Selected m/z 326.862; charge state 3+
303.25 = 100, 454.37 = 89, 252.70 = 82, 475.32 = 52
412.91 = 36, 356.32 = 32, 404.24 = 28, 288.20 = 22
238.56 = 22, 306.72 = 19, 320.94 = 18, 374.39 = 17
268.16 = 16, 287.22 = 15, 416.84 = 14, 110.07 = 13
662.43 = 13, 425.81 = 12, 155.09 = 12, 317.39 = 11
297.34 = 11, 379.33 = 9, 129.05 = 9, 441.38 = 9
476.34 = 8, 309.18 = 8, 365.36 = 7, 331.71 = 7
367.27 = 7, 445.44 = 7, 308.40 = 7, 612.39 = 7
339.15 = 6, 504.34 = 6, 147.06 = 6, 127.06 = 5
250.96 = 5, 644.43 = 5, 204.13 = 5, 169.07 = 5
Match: [Delta:H(2)C(2)]-AGIVHASIGK
Est. probability: 0.85
Calculated monoisotopic mass: 977.5658 Da; Matched intensity: 58%; Backbone bonds with an ion: 9 of 9; Species: Staphylococcus aureus; Neutral mass: 977.564 Da
Labelled peaks: 147.06 = y(1); 204.13 = y(2); 404.24 = y(4); 475.32 = y(5); 612.39 = y(6); 306.72 = y(6)++; 356.32 = y(7)++; 412.91 = y(8)++; 441.38 = y(9)++; 155.09 = b(2); 268.16 = b(3); 367.27 = b(4); 504.34 = b(5); 252.70 = b(5)++; 288.20 = b(6)++; 662.43 = b(7); 331.71 = b(7)++; 416.84 = b(9)++; 129.05 = y(1)-H2O; 644.43 = b(7)-H2O; 379.33 = b(8)-H2O++; 127.06 = a(2); 320.94 = p-H2O+++; 110.07 = imm. H; 476.34 = y(5) M+1

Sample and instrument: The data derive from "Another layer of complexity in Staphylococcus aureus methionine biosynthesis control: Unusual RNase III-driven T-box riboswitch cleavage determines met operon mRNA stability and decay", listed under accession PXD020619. The origin of the sample is Staphylococcus aureus subsp. aureus str. Newman. The sample was digested using trypsin. Fragment ions were generated by CID. Low-resolution MS/MS; allow 0.5 m/z on fragment masses.